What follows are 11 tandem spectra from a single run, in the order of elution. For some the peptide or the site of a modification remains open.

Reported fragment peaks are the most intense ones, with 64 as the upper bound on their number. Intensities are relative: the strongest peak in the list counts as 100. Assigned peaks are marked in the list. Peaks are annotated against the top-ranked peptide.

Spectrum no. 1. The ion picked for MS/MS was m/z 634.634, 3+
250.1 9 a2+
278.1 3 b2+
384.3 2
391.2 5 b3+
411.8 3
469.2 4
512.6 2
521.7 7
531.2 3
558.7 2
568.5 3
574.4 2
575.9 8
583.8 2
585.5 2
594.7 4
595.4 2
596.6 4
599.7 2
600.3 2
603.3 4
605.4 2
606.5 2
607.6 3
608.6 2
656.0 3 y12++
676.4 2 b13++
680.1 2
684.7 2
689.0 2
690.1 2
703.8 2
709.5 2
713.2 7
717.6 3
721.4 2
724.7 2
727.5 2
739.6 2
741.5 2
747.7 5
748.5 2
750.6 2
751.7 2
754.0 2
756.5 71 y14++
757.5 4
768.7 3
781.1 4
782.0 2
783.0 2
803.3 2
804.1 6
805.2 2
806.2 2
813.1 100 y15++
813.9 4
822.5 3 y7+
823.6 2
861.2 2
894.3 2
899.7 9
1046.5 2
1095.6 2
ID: NYISNSAQSN[Deamidated]GTLM[Oxidation]KEK (confidence 90%)
Chemical formula: C78H128N22O31S | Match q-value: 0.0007

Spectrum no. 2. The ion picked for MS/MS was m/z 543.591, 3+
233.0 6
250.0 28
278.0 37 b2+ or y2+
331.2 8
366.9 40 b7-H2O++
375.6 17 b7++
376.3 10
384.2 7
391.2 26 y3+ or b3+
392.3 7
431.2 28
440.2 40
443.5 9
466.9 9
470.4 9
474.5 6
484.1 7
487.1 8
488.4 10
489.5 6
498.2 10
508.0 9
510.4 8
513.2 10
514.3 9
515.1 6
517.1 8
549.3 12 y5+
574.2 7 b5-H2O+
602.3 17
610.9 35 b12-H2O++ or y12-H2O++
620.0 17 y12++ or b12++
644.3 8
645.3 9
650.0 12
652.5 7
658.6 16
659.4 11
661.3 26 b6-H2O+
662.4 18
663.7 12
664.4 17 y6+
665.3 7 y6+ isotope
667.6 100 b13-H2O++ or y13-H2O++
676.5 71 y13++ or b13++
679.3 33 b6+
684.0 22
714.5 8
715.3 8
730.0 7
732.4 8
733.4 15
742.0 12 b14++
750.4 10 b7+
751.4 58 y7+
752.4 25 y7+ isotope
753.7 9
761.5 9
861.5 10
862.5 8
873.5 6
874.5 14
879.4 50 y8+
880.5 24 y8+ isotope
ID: NYISNSAQSN[Deamidated]GTLMK (confidence 99%)
Chemical formula: C67H109N19O26S

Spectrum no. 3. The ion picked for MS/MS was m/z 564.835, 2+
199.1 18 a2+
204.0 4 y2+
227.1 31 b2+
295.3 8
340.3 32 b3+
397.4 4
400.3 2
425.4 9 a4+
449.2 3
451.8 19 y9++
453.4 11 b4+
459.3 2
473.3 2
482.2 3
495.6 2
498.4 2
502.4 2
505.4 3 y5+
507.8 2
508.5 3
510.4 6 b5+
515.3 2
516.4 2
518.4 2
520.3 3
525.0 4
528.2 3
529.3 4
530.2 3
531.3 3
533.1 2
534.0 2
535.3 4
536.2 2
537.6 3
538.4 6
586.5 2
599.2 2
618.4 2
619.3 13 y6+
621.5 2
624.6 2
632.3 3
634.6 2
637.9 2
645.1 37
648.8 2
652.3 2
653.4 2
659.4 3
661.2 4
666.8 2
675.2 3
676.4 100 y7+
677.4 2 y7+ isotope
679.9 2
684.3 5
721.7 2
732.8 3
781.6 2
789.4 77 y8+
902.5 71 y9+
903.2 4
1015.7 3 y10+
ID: ILIIGNSS[Formyl]VGK (confidence 85%); or anything else (confidence 15%)
Chemical formula: C50H89N13O16

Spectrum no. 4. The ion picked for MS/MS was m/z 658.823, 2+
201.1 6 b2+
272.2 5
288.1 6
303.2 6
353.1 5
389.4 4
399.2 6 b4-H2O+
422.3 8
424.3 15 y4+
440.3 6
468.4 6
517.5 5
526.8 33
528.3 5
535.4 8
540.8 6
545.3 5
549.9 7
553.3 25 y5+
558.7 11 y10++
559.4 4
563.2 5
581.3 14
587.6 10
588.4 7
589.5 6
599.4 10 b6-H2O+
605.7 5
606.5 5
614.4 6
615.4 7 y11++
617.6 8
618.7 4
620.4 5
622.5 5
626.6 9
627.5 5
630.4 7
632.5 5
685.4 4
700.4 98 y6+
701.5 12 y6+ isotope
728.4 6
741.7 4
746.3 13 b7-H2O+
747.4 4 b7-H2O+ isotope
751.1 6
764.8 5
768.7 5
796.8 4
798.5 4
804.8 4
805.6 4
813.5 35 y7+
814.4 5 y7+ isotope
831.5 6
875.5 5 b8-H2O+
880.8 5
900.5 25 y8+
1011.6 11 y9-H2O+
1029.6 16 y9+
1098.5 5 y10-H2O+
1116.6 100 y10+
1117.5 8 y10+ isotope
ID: SLST[Formyl]SIFEGGYK (confidence 85%); or anything else (confidence 15%)
Chemical formula: C59H89N13O21 | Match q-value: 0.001

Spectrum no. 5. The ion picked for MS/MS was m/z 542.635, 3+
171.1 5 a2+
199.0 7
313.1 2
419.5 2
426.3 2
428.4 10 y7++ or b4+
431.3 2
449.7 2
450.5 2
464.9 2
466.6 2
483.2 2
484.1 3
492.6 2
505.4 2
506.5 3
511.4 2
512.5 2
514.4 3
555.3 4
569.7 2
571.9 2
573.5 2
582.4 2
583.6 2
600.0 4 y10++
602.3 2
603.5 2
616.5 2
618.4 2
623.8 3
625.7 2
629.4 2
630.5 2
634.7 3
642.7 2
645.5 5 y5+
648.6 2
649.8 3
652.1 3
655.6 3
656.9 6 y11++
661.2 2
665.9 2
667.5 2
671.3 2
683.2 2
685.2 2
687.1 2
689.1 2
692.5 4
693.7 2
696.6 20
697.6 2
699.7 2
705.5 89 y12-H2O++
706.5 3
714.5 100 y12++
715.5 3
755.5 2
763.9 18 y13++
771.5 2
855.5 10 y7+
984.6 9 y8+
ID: VVS[Formyl]NTIEPLTLFHK (confidence 75%); or VVSNT[Formyl]IEPLTLFHK (confidence 10%)
Localization is not certain.

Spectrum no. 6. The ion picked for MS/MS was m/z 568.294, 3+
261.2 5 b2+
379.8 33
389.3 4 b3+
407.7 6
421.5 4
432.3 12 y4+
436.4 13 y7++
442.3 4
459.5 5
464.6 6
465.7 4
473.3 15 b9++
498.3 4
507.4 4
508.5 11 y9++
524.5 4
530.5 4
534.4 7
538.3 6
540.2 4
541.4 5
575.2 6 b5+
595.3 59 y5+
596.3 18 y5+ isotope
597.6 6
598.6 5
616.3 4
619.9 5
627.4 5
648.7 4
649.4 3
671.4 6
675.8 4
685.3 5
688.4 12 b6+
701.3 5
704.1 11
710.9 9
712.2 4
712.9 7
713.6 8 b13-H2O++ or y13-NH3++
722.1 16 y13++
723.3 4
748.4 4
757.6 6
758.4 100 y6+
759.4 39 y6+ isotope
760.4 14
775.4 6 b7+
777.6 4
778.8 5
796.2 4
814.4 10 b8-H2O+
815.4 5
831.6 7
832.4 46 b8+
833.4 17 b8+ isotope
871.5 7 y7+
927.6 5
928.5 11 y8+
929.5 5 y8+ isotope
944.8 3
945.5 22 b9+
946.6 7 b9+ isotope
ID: LFQGQ[Deamidated]LSGLYYDGLK (confidence 80%); or LFQ[Deamidated]GQLSGLYYDGLK (confidence 20%)
Localization is not certain.

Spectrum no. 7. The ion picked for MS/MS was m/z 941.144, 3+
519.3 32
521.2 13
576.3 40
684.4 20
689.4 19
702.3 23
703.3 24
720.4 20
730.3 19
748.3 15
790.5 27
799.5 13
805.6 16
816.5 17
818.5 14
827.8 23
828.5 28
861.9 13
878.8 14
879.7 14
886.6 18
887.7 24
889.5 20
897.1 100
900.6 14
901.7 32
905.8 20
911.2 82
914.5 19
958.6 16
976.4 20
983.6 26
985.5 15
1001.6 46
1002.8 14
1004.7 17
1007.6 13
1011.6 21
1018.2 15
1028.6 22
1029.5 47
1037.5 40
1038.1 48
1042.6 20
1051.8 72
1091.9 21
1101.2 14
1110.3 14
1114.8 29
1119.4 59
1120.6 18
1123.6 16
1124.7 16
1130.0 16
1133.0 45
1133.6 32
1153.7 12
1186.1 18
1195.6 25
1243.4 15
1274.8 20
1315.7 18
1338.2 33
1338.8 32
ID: no peptide assigned

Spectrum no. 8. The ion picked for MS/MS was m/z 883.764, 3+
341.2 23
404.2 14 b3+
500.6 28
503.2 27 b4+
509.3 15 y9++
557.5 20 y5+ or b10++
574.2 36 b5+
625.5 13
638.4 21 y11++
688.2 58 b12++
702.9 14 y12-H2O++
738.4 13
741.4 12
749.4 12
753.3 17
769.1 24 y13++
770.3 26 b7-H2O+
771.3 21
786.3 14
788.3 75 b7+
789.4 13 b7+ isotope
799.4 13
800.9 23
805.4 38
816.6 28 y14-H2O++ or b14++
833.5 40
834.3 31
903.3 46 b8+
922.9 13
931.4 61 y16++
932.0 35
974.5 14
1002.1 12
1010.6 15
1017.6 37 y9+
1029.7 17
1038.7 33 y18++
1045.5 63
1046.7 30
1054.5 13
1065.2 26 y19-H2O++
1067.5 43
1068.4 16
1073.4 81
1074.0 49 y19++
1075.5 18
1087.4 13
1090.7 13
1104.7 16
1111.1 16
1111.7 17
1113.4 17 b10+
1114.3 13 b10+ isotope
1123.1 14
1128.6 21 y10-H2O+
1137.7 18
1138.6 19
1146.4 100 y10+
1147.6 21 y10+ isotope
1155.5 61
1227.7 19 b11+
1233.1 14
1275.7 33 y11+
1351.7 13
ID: C[Carbamidomethyl]ENVATLDPINFET[Formyl]PEAYISLPK (confidence 85%); or anything else (confidence 15%)
Chemical formula: C118H181N27O40S | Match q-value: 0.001

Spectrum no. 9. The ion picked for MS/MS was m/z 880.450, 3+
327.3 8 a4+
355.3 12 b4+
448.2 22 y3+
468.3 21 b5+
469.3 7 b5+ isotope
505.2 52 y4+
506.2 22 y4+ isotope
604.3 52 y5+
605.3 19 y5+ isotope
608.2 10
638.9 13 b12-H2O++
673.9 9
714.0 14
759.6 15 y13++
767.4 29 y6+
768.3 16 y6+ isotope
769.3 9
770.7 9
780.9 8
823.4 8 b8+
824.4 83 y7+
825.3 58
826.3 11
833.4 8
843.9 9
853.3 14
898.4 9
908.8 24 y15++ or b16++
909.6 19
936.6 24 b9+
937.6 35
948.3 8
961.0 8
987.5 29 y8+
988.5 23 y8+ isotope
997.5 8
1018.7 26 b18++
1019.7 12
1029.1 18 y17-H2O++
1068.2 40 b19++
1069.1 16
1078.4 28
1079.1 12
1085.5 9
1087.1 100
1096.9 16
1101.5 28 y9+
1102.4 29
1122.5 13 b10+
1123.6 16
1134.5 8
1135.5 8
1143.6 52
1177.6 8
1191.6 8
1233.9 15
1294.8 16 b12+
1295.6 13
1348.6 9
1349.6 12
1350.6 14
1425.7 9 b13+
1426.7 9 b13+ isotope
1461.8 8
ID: AGLILPT[Formyl]ELWTAMLNYGYVGC[Carbamidomethyl]IR (confidence 85%); or anything else (confidence 15%)
Chemical formula: C121H187N29O33S2 | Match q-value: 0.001

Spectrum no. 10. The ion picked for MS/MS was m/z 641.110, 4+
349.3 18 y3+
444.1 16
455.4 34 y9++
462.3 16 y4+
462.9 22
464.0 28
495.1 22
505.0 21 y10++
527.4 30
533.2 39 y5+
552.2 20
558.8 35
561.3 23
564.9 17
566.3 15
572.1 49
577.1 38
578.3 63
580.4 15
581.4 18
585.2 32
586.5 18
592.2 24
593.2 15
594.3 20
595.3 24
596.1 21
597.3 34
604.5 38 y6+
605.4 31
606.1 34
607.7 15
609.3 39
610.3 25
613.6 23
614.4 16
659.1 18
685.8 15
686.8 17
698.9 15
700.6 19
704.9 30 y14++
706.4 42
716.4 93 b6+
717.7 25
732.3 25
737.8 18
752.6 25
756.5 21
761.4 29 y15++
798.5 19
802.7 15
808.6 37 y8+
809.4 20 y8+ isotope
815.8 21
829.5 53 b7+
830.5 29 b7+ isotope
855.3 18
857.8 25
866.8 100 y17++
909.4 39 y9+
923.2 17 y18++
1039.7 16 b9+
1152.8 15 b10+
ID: MLQMLVLPLIISSLVTGM[Oxidation]AALDSK picked at isotope +1 (confidence 99%)
Chemical formula: C114H202N26O33S3 | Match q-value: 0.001

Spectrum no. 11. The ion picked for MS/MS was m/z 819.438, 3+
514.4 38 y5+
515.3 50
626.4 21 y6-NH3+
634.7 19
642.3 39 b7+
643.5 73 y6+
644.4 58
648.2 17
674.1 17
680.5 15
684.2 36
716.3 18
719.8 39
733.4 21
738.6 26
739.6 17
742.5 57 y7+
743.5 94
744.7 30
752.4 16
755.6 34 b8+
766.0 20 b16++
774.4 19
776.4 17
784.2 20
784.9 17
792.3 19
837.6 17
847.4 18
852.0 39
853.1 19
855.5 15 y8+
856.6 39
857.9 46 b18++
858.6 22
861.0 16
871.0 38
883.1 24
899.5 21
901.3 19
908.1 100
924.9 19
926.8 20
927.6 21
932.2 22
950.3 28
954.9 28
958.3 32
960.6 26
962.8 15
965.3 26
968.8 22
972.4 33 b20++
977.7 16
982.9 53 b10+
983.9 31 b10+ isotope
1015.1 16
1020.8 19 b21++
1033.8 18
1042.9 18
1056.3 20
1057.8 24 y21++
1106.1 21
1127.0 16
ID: DGAVSLVINLGSGAFEAIVEPVNGK (confidence 85%); or anything else (confidence 15%)
Chemical formula: C109H178N28O36

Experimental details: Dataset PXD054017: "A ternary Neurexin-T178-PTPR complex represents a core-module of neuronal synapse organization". The study covers Mus musculus and Rattus norvegicus. Brain or neuron membrane fractions solubilized in CL-91, affinity-purified, run briefly on SDS-PAGE, lanes cut in two sections, in-gel trypsin digest; nanoLC C18, acetic acid/acetonitrile gradient, Orbitrap Elite (CID top10) or Q Exactive HF-X (HCD top25), positive mode. Experimental condition: material: brain membrane fraction; treatment: affinity purification with anti-NRX3; method: Orbitrap Elite, CID top10. Peptides were produced with trypsin as the protease. Fragments were measured at unit resolution, so match them within 0.5 m/z.